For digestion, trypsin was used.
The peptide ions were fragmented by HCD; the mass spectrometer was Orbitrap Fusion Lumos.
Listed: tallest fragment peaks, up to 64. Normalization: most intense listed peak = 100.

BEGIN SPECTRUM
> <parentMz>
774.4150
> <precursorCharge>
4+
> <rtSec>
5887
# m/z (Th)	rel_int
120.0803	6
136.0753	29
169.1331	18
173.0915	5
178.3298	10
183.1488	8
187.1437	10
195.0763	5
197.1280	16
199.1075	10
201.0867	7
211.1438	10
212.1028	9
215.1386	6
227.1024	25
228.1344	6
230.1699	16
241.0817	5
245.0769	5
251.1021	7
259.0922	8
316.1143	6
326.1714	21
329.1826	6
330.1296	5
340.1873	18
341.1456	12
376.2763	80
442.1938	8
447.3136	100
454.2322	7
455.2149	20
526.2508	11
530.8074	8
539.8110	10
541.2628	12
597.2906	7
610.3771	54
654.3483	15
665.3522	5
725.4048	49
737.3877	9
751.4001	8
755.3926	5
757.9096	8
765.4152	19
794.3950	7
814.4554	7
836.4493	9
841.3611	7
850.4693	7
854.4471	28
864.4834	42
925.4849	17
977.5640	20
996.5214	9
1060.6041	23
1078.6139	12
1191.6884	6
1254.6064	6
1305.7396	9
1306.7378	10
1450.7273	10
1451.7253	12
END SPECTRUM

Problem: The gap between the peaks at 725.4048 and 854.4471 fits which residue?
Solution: The gap equals 129.0423 and corresponds to glutamate (E), which has a residue mass of 129.0426.

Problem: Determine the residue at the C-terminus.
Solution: Lysine, i.e. K.

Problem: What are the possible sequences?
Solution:
- LPIPESQVITINPELPVEEAAEDYAK(tmt)	0.99

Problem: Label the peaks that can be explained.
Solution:
m/z 447.3136: y2
m/z 376.2763: y1
m/z 610.3771: y3
m/z 725.4048: y4
m/z 864.4834: b8
m/z 136.0753: Y immonium
m/z 854.4471: y5
m/z 227.1024: int. PE
m/z 1060.6041: b10-H2O
m/z 326.1714: int. PVE
m/z 977.5640: b9
m/z 455.2149: int. PVEE
m/z 765.4152: b7
m/z 169.1331: int. PV-CO
m/z 340.1873: int. IPE
m/z 925.4849: y6
m/z 230.1699: cleaved tag
m/z 197.1280: int. PV
m/z 654.3483: int. PESQVI
m/z 341.1456: int. NPE
m/z 541.2628: int. PESQV
m/z 1078.6139: b10
m/z 1451.7253: y11 13C
m/z 526.2508: int. PVEEA
m/z 1450.7273: y11
m/z 199.1075: int. PE-CO
m/z 187.1437: int. IT-CO
m/z 211.1438: b2
m/z 1306.7378: b12 13C
m/z 996.5214: y7
m/z 212.1028: int. NP
m/z 1305.7396: b12
m/z 259.0922: int. EE
m/z 442.1938: int. PESQ
m/z 183.1488: a2
m/z 201.0867: int. EA
m/z 597.2906: int. PVEEAA
m/z 454.2322: int. INPE
m/z 215.1386: int. IT
m/z 316.1143: int. AED
m/z 329.1826: int. TIN
m/z 228.1344: int. QV
m/z 1254.6064: y9
m/z 245.0769: int. ED
m/z 665.3522: int. PELPVE
m/z 330.1296: int. EEA
m/z 241.0817: int. EE-H2O
m/z 173.0915: int. EA-CO

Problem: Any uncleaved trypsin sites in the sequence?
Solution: Missed sites: 0.